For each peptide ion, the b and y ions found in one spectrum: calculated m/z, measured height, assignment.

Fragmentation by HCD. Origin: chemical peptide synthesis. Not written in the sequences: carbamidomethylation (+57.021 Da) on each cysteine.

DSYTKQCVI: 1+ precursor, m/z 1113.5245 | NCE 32
[
203.066 <751> = b2
231.170 <491> = y2
366.130 <3921> = b3
391.201 <598> = y3
467.177 <8364> = b4
519.260 <914> = y4
595.272 <1902> = b5
647.354 <4656> = y5
723.331 <10000> = b6
748.402 <2178> = y6
883.361 <4341> = b7
911.466 <445> = y7
982.430 <2076> = b8
998.498 <834> = y8
]

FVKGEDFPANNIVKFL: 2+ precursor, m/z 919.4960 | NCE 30
[
247.144 <2251> = b2
279.170 <2930> = y2
375.239 <1418> = b3
407.265 <10000> = y3
432.261 <1541> = b4
460.729 <256> = b8++
496.248 <442> = b9++
506.334 <2502> = y4
553.269 <1082> = b10++
561.303 <1880> = b5
610.291 <4346> = b11++
619.418 <267> = y5
666.833 <2041> = b12++
676.330 <3816> = b6
716.367 <169> = b13++
733.461 <599> = y6
780.414 <659> = b14++
796.428 <4094> = y14++
823.398 <4583> = b7
845.962 <745> = y15++
847.504 <533> = y7
853.949 <2791> = b15++
918.541 <325> = y8
920.451 <232> = b8
991.488 <1060> = b9
1015.594 <4402> = y9
1105.531 <1065> = b10
1162.662 <2462> = y10
1219.574 <2590> = b11
1277.689 <1193> = y11
1332.658 <3364> = b12
1406.731 <587> = y12
1431.727 <2949> = b13
1463.753 <3625> = y13
1559.822 <193> = b14
1591.848 <1028> = y14
]

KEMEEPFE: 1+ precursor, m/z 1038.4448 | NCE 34
[
148.060 <579> = y1
258.145 <2598> = b2
295.129 <5674> = y2
389.185 <2561> = b3
392.182 <10000> = y3
518.228 <2527> = b4
521.224 <1194> = y4
647.271 <9565> = b5
744.323 <1161> = b6
781.307 <259> = y6
891.392 <1316> = b7
]